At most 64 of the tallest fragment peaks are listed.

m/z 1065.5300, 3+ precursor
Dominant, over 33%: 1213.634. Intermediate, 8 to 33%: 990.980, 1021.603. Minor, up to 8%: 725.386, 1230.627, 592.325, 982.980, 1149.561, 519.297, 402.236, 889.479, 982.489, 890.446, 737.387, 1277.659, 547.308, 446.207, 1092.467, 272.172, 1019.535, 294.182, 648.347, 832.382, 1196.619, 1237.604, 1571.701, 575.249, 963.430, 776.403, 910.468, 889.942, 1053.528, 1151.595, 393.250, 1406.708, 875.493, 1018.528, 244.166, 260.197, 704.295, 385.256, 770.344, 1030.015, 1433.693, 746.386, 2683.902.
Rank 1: ERGMKVIEN[Deamidated]RAMKDEEKMEIQEMQLK, probability 0.40; alternatively ERGMKVIEN[Deamidated]RAMKDEEKMELQEMQLK, probability 0.40; alternatively ERGMKVIENRAMKDEEKMEIQEMQLK selected as M+1, probability 0.05
Neutral mass: 3193.568 Da
Ions assigned for the leading candidate:
260.20: y2
519.30: y4
648.35: y5
776.40: y6
889.48: y7
1018.53: y8
1149.56: y9
1277.66: y10
1406.71: y11
889.94: y14^2+
990.98: y16^2+
1196.62: b10-18
446.21: internal AMKD

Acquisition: The sample was sourced from Homo sapiens. Sample details: material: colon mucosa biopsy (sigmoid); clinical group: ulcerative colitis (non-inflamed tissue); method: nanoLC C18, Q Exactive Plus, positive DDA, label-free. Note that fragmentation was by HCD.